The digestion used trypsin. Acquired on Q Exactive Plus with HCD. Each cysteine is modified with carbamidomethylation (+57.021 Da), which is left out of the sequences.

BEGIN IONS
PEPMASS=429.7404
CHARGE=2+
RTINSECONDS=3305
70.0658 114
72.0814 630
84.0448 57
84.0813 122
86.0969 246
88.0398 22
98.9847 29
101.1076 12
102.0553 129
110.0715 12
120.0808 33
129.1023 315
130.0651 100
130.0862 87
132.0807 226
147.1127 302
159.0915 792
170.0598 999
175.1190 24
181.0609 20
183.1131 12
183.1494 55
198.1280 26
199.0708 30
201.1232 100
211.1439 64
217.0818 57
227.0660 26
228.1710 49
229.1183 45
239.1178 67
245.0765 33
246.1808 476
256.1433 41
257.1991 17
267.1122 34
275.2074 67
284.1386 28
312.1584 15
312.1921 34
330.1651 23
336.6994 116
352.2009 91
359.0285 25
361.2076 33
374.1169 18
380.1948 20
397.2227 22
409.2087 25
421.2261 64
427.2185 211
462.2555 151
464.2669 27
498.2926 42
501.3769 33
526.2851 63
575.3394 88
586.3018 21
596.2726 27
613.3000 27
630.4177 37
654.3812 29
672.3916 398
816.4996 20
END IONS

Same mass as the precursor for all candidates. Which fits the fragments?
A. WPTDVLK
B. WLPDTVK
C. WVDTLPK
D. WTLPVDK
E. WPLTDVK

Option E: WPLTDVK. Totals of matched b and y ions: 5 for A, 7 for B, 3 for C, 4 for D and 10 for E.

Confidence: very strong, 99%
Fragment matches: immonium P 70.0658; immonium V 72.0814; immonium K-NH3 84.0813; immonium L/I 86.0969; immonium D 88.0398; immonium K 101.1076; y1-H2O 129.1023; y1-NH3 130.0862; y1 147.1127; immonium W 159.0915; internal PL-CO 183.1494; internal TD-H2O 199.0708; internal PL 211.1439; internal TD 217.0818; y2-H2O 228.1710; y2 246.1808; a2 256.1433; b2 284.1386; internal PLT 312.1921; internal LTD 330.1651; y6²⁺ 336.6994; y3 361.2076; b3 397.2227; precursor-NH3²⁺ 421.2261; internal PLTD 427.2185; y4 462.2555; internal PLTDV 526.2851; y5 575.3394; b5 613.3000; y6-H2O 654.3812; y6 672.3916